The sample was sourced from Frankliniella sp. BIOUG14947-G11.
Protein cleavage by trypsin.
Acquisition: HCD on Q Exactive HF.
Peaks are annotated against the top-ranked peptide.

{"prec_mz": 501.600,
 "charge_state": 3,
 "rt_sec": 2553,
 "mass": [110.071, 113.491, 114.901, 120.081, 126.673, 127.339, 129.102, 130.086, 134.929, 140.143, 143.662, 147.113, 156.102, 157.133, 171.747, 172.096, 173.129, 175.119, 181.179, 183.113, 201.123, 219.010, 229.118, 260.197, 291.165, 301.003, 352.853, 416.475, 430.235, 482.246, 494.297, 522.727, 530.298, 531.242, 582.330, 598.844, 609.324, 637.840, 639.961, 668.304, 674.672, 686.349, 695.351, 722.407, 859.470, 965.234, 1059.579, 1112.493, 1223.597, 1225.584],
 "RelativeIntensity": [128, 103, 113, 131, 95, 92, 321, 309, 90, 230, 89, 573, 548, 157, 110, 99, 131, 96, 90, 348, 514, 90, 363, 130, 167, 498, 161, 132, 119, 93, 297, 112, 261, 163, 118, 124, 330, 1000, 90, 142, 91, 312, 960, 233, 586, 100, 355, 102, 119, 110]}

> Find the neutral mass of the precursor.
Mass (neutral) 1501.778 Da, computed as (m/z − 1.00728) × 3.

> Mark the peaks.
y(1) +K = 147.113, y(2) +L = 260.197, y(4) +FS = 494.297, y(5) +D = 609.324, y(6) +I = 722.407, y(7) +H = 859.470, y(7)^2+ = 430.235, y(8) +K(+72.02) = 1059.579, y(8)^2+ = 530.298, y(10)^2+ +SQ = 637.840, y(11)^2+ +D = 695.351, b(2) +LD = 229.118, y(1)-H2O = 129.102, y(1)-NH3 = 130.086, y(11)-H2O^2+ = 686.349, b(10)-H2O = 1225.584, a(2) = 201.123, DSQK(+72.02) internal = 531.242, imm(H) = 110.071, imm(F) = 120.081

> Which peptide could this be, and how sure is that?
1. LDSQK(+72.02)HIDFSLK, probable